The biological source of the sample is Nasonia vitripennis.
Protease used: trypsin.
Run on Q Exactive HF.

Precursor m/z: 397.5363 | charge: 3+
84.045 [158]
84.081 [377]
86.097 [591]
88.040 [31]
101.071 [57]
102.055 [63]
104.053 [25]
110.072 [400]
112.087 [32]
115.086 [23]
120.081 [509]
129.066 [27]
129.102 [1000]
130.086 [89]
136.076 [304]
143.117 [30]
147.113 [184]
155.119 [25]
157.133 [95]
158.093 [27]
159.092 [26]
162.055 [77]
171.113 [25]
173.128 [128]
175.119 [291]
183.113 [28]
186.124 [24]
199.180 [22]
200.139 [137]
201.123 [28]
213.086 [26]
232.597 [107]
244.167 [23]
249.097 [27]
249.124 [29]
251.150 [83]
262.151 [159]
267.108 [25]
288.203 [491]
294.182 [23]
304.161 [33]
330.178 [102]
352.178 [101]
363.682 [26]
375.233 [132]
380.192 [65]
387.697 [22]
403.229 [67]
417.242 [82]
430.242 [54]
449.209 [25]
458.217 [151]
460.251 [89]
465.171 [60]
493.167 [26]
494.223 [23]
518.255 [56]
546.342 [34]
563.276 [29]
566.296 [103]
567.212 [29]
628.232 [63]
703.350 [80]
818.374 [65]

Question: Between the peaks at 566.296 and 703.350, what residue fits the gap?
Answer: Observed difference: 137.054. Matching residue: histidine (H). Residue mass: 137.059.

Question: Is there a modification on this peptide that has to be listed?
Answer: No modification to report.

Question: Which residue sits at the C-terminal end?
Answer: That is arginine (R).

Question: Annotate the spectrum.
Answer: 175.12 is y1 +R, 288.20 is y2 +L, 403.23 is y3 +D, 566.30 is y4 +Y, 703.35 is y5 +H, 352.18 is y5 2+, 818.37 is y6 +D, 458.22 is y7 2+ +P, 158.09 is y1-NH3, 449.21 is y7-H2O 2+, 213.09 is int. PD, 628.23 is int. PDHYD, 84.08 is imm. K-NH3, 86.10 is imm. L/I, 88.04 is imm. D, 110.07 is imm. H, 112.09 is imm. R-NH3, 120.08 is imm. F, 136.08 is imm. Y

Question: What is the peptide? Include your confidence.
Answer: FKPDHYDLR
Assignment confidence: secure, 99%
Alternatives: none in contention

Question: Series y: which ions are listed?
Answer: y1, y2, y3, y4, y5, y6 and y7.

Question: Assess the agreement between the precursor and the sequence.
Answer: The calculated value is m/z 397.5366, and the resulting error is -0.8 ppm.

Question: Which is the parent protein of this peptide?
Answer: Tether containing UBX domain for GLUT4 (100113923, A0A7M7H6K3), residues 40 to 48.

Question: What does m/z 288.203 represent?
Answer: What appears at m/z 288.203 is y2, namely the last 2 residues (LR), charge 1+.